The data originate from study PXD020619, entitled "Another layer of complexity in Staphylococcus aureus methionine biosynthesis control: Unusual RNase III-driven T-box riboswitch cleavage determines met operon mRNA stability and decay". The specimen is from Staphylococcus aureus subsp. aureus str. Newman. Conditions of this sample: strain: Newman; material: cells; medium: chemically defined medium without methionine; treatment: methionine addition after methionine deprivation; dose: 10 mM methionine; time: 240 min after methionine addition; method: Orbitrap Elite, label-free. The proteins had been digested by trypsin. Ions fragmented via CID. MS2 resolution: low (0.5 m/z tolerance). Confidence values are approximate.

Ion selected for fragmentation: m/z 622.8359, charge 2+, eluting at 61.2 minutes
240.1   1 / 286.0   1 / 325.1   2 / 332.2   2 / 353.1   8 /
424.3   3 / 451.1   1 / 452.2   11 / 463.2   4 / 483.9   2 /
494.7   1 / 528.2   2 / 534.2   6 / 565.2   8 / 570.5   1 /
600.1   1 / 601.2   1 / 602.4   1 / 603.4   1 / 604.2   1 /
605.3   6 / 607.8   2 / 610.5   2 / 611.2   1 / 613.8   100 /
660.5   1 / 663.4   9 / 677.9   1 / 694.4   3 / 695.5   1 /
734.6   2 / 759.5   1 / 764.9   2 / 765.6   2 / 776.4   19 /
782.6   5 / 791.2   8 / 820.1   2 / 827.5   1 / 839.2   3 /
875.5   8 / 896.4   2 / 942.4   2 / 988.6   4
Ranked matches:
  QQIVLEAMANK, confident
Calculated monoisotopic mass: 1243.6595 Da; Precursor error: -1.8 ppm; Explained intensity: 76%; Cleavages seen: 6 of 10; Source protein: Cell envelope-related transcriptional attenuator (NWMN_2211, A0A0H3KIE3); Taxon: Staphylococcus aureus; Neutral mass: 1243.657 Da; Residues the ladder does not order: M8-K11
Fragment annotation: 463.2 [y4], 534.2 [y5], 663.4 [y6], 776.4 [y7], 875.5 [y8], 988.6 [y9], 782.6 [b7], 353.1 [b3-NH3], 452.2 [b4-NH3], 565.2 [b5-NH3], 694.4 [b6-NH3], 896.4 [b8-NH3], 613.8 [prec-H2O(2+)], 695.5 [b6-NH3+i]